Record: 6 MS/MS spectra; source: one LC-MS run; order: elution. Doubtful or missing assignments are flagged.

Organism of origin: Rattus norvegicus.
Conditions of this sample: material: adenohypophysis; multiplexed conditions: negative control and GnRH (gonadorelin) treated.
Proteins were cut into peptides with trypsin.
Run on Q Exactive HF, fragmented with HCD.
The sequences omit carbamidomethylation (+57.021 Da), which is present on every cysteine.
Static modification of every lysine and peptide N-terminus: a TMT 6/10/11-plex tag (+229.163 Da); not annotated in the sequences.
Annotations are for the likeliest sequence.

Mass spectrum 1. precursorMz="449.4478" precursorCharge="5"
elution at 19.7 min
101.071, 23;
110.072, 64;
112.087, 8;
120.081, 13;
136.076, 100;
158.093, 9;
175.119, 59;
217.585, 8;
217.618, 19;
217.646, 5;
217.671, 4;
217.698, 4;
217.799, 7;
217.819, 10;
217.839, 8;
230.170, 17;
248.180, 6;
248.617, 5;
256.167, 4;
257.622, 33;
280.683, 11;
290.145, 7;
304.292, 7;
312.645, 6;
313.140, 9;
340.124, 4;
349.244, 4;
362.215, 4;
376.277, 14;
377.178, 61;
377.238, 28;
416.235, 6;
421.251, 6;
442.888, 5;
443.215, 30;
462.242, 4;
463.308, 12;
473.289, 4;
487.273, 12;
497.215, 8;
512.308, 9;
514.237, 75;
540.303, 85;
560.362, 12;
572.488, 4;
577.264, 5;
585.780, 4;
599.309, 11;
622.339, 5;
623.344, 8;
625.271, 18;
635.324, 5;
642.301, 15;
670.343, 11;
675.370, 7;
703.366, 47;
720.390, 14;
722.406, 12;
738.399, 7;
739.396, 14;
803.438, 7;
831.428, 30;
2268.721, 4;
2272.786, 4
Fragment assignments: 112.087 (imm R-NH3), 230.170 (tag ion), 280.683 (y3^2), 376.277 (y1), 416.235 (b2), 463.308 (y2), 487.273 (b3), 540.303 (b4-H2O), 560.362 (y3), 599.309 (b10^2), 670.343 (b12^2)
Interpretation: GEAAAERPGEAAVASSPSK (prob. 90%)
Formula: C89[13C]8H161N25[15N]2O33
Error: +3.0 ppm
Matched intensity: 19%
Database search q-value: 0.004
Organism: Rattus norvegicus

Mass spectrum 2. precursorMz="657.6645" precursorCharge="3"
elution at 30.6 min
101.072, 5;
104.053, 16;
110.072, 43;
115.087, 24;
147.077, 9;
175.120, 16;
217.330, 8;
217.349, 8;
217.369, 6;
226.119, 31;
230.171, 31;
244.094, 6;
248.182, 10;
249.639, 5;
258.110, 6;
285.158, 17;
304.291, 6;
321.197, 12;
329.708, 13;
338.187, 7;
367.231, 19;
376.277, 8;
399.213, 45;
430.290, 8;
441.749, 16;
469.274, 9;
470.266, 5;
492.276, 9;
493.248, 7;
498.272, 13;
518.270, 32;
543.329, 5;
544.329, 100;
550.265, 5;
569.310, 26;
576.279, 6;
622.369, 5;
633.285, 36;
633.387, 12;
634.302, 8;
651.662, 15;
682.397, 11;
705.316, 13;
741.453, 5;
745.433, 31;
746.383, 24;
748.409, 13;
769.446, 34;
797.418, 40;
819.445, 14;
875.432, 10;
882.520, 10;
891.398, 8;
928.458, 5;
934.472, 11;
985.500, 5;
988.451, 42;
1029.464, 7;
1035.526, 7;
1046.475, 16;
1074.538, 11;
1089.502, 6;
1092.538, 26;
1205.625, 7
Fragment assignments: 110.072 (imm H), 175.120 (y1), 230.171 (tag ion), 441.749 (b6^2), 492.276 (b7^2), 576.279 (y5), 651.662 (precursor-H2O^3), 705.316 (y6), 745.433 (b5), 891.398 (y7), 988.451 (y8), 1089.502 (y9)
Interpretation: VLSSEHTPWETGNER (prob. 90%)
Formula: C82[13C]4H132N23[15N]O29
Error: +1.0 ppm
Matched intensity: 23%
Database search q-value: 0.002
Probable second peptide in the scan: HMALDMGNEIDTQNR, charge 3, m/z 658.65; its peaks: 498.272 (b2), 518.270 (y4), 569.310 (b3), 682.397 (b4), 746.383 (y6), 797.418 (b5), 875.432 (y7), 928.458 (b6)

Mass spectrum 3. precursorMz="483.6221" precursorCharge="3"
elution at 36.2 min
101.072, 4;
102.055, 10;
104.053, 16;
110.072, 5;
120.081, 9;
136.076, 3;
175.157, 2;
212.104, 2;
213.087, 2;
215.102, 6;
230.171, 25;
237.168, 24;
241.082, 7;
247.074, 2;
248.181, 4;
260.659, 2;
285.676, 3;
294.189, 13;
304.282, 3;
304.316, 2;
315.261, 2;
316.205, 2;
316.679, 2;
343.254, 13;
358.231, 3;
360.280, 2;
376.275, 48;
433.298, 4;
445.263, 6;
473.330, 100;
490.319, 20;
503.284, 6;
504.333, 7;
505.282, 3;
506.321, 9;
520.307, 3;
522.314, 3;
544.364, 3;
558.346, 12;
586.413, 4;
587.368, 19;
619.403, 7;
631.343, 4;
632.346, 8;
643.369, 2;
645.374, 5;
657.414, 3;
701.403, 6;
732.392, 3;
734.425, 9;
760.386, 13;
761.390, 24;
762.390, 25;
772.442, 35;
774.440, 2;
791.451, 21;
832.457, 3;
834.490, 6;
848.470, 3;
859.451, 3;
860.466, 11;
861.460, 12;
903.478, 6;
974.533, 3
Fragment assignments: 136.076 (imm Y), 230.171 (tag ion), 285.676 (y3-NH3^2), 294.189 (y3^2), 315.261 (a1), 343.254 (b1), 376.275 (y1), 490.319 (y2), 506.321 (b2), 587.368 (y3), 619.403 (b3), 734.425 (b4), 791.451 (b5)
Interpretation: IYLDGAPNK (prob. 95%)
Formula: C61[13C]8H111N13[15N]2O18
Error: +0.3 ppm
Matched intensity: 31%
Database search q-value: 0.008

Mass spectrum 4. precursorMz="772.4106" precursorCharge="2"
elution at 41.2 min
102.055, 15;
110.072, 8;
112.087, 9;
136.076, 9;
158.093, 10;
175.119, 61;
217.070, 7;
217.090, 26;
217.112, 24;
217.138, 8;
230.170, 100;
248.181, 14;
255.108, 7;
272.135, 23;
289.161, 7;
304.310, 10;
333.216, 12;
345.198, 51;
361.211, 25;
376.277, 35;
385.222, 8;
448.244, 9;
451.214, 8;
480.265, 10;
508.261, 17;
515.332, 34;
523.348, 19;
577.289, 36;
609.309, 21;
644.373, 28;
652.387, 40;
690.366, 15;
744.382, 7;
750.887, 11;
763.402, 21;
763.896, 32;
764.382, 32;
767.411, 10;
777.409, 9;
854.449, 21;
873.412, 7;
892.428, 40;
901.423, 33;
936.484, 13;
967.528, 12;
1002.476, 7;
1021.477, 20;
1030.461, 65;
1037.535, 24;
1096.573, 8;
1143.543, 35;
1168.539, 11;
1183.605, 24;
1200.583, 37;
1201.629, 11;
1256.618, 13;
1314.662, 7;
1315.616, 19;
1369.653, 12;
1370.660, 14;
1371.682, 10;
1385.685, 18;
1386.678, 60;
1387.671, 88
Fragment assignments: 102.055 (imm E), 230.170 (tag ion), 376.277 (y1), 523.348 (y2), 652.387 (y3), 763.402 (precursor-H2O^2), 763.896 (precursor-NH3^2), 767.411 (y4), 777.409 (b5), 892.428 (b6), 1021.477 (b7), 1168.539 (b8)
Interpretation: ALSEM(+15.99)DEFK (prob. 95%)
Formula: C62[13C]8H112N12[15N]2O22S
Error: +4.0 ppm
Matched intensity: 25%
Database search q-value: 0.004
Probable second peptide in the scan: DYTYEELLNR, charge 2, m/z 772.90; its peaks: 175.119 (y1), 289.161 (y2), 508.261 (b2), 515.332 (y4), 609.309 (b3), 644.373 (y5), 936.484 (y7), 1030.461 (b6), 1037.535 (y8), 1143.543 (b7)

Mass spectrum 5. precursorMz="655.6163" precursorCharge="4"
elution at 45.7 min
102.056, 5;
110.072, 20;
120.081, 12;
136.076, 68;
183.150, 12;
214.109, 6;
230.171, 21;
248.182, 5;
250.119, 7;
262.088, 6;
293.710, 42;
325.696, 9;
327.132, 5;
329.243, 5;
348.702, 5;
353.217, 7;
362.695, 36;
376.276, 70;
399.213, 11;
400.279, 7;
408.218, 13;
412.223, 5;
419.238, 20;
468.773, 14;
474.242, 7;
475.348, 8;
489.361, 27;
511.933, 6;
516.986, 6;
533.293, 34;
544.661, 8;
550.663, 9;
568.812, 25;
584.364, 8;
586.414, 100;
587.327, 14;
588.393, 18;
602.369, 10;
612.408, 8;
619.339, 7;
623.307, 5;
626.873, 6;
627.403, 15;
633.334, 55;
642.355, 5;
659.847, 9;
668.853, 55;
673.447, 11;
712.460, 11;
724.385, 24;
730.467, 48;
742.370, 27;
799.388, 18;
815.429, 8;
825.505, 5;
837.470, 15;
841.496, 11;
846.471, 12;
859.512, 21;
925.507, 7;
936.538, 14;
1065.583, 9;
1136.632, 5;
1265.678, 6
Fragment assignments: 102.056 (imm E), 110.072 (imm H), 230.171 (tag ion), 325.696 (b4-H2O^2), 376.276 (y1), 399.213 (b5-H2O^2), 408.218 (b5^2), 475.348 (y2), 612.408 (y3), 626.873 (y9^2), 815.429 (b5), 837.470 (y14-H2O^2), 846.471 (y14^2)
Interpretation: HTVTM(+15.99)IPGDGIGPELMLHVK (prob. 75%)

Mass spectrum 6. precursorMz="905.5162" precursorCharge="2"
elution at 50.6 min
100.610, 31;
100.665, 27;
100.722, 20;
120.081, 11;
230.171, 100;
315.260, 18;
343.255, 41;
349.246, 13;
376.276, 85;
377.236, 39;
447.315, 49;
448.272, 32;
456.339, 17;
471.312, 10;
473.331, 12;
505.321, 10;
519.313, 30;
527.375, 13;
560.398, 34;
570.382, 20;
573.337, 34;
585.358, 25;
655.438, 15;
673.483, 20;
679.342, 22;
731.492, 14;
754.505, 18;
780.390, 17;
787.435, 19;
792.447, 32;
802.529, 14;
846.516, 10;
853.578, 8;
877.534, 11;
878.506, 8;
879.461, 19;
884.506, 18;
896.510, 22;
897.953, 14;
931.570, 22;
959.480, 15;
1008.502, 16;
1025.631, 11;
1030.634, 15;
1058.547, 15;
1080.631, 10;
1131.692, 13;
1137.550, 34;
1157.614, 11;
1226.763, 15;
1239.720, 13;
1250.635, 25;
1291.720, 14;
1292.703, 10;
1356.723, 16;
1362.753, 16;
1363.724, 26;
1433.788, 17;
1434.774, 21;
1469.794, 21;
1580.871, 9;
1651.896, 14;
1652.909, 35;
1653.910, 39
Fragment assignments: 120.081 (imm F), 230.171 (tag ion), 349.246 (a1), 376.276 (y1), 377.236 (b1), 447.315 (y2), 448.272 (b2), 519.313 (b3), 560.398 (y3), 673.483 (y4), 679.342 (b4), 780.390 (b5), 802.529 (y5), 879.461 (b6), 896.510 (precursor-H2O^2), 931.570 (y6), 1008.502 (b7), 1030.634 (y7), 1131.692 (y8), 1137.550 (b8), 1250.635 (b9), 1291.720 (y9), 1362.753 (y10), 1363.724 (b10), 1433.788 (y11), 1434.774 (b11)
Interpretation: FAACTVEEILAK (prob. 99%)
Formula: C76[13C]8H138N16[15N]2O23S
Error: +3.7 ppm
Matched intensity: 52%
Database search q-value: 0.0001
Organism: Rattus norvegicus